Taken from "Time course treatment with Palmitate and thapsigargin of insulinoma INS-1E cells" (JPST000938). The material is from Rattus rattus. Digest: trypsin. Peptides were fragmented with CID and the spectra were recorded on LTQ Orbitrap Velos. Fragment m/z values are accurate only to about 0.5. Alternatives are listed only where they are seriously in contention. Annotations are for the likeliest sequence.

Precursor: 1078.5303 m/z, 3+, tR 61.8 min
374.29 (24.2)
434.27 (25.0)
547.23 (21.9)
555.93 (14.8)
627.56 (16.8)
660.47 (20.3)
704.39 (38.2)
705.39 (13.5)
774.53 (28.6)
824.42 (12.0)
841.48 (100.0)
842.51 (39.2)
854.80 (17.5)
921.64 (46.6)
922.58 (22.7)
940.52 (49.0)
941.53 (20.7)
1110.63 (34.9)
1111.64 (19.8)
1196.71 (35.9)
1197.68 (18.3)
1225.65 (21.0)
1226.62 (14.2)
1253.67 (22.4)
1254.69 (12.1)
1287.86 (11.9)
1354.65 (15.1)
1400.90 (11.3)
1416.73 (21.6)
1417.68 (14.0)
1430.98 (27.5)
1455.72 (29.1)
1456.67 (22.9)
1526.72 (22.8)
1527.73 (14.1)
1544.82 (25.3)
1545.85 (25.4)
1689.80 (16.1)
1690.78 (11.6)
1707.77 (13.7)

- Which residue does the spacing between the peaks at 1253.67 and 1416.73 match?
  Here the gap is 163.06, a match for tyrosine (Y) with its residue mass of 163.06.

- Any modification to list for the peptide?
  Yes (an iTRAQ 8-plex tag on the N-terminus).

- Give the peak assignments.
  * 374.29 = y3+
* 704.39 = y6+
* 841.48 = y7+
* 940.52 = y8+
* 1110.63 = y10+
* 555.93 = y10++
* 1225.65 = y11+
* 1354.65 = y12+
* 1455.72 = y13+
* 1526.72 = y14+
* 1689.80 = y15+
* 1287.86 = y22++
* 1400.90 = y24++
* 434.27 = b1+
* 660.47 = b3+
* 774.53 = b4+
* 921.64 = b5+
* 1196.71 = b7+
* 1253.67 = b8+
* 627.56 = b8++
* 1416.73 = b9+
* 1544.82 = b10+
* 1707.77 = b11+
* 1430.98 = b22++
* 824.42 = y7-NH3+
* 705.39 = y6+ iso1
* 842.51 = y7+ iso1
* 922.58 = b5+ iso1
* 941.53 = y8+ iso1
* 1111.64 = y10+ iso1
* 1197.68 = b7+ iso1
* 1226.62 = y11+ iso1
* 1254.69 = b8+ iso1
* 1417.68 = b9+ iso1
* 1456.67 = y13+ iso1
* 1527.73 = y14+ iso1
* 1545.85 = b10+ iso1
* 1690.78 = y15+ iso1

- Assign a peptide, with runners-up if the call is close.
  (itraq8)-EILNFFQGYQYATEDGLVHTNDQAR [confident, 99%]